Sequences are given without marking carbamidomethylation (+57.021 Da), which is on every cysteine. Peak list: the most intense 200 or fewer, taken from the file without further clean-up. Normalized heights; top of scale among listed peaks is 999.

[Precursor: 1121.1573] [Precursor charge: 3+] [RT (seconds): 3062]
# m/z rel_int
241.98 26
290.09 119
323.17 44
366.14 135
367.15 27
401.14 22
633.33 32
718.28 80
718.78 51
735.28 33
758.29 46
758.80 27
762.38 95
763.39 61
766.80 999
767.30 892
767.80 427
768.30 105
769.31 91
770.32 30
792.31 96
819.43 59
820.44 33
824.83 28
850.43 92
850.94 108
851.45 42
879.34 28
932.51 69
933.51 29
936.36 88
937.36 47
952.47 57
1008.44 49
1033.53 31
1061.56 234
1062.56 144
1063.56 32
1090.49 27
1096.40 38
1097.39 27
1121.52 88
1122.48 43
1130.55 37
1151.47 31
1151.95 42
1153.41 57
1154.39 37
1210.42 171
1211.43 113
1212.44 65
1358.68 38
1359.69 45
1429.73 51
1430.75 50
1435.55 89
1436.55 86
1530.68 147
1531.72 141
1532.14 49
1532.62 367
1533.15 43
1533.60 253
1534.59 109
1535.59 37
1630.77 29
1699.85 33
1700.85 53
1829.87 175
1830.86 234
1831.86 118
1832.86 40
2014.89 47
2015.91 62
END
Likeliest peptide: TVVPGDHLLEPEAAGGGGGDPPQGGCGSGGGGGGCDR, probability 90%
Elemental formula: C134H209N45O53S2
Explained intensity: 69%
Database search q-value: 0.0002
Matched peaks:
y8 735.28
y9 792.31
y10 879.34
y11 936.36
y12 1096.40
y13 1153.41
y14 1210.42
y16 1435.55
y16++ 718.28
y17 1532.62
y17++ 766.80
b8 819.43
b9 932.51
b10 1061.56
b13 1358.68
b14 1429.73
b20 1829.87
y17-NH3++ 758.29
int. PPQ 323.17
int. PGDHLL 633.33
y16++ M+1 718.78
y17-NH3++ M+1 758.80
y17++ M+1 767.30
y17++ M+2 767.80
y17++ M+3 768.30
b8 M+1 820.44
b9 M+1 933.51
y11 M+1 937.36
b10 M+1 1062.56
b10 M+2 1063.56
y14 M+1 1211.43
y14 M+2 1212.44
b13 M+1 1359.69
b14 M+1 1430.75
y16 M+1 1436.55
b20 M+1 1830.86
b20 M+2 1831.86
b20 M+3 1832.86

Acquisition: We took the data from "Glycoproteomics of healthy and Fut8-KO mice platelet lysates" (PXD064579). The analysed material came from Mus musculus. Sample conditions: material: platelet lysate; extract: HILIC glycopeptide enrichment of tryptic peptides. Cleavage enzyme: trypsin. Instrument used: Orbitrap Exploris 480. Fragmentation used: HCD.